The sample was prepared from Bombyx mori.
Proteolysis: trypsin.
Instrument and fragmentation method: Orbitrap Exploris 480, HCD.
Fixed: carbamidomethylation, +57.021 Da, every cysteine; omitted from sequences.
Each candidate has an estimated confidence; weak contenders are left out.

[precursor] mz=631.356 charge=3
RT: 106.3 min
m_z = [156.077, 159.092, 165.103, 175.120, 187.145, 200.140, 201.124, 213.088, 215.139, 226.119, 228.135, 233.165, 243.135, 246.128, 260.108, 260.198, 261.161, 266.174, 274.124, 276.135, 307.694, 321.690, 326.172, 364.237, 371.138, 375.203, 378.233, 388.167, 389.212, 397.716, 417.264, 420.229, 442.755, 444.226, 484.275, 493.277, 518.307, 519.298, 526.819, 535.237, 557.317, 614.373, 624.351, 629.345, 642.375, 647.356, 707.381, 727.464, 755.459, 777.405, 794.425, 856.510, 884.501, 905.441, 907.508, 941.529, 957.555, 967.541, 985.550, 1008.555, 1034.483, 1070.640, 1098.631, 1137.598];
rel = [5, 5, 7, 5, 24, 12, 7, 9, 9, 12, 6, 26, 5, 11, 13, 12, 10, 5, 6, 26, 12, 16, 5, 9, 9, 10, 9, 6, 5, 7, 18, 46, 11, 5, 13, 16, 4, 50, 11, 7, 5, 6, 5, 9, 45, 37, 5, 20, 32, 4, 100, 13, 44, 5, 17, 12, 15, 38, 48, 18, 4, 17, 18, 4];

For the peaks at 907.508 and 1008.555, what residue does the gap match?
A difference of 101.047 is observed; it matches threonine (T), residue mass 101.048.

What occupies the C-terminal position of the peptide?
K, lysine.

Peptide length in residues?
15 residues long.

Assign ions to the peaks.
y2 +IK 260.198; y3 +C 420.229; y4 +V 519.298; y5 +Q 647.356; y6 +F 794.425; y6 2+ 397.716; y7 +I 907.508; y8 +T 1008.555; y9 +E 1137.598; b2 +FL 261.161; b3 +R 417.264; b5 +PQ 642.375; b5 2+ 321.690; b6 +L 755.459; b6 2+ 378.233; b7 +E 884.501; b7 2+ 442.755; b8 +T 985.550; b8 2+ 493.277; b9 +I 1098.631; y6-NH3 777.405; b8-H2O 967.541; b8-H2O 2+ 484.275; a2 233.165; a6 727.464; a7 856.510; a8 957.555; a9 1070.640; internal TI-CO 187.145; internal QV-CO 200.140; internal TI 215.139; internal PQ 226.119; internal QV 228.135; internal LE 243.135; internal CI-CO 246.128; internal VC 260.108; internal CI 274.124; internal FQ 276.135; internal FQV 375.203; internal QVC 388.167; internal FQVC 535.237

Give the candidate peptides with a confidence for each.
  FLRPQLETIFQVCIK [99%]

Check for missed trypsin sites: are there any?
The peptide contains none.

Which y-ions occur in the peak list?
y2, y3, y4, y5, y6, y7, y8 and y9.

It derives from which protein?
TOG domain-containing protein (A0A8R2M1S6), residues 248 to 262.

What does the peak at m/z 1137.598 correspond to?
The ion y9 accounts for m/z 1137.598: the last 9 residues (ETIFQVCIK), charge 1+.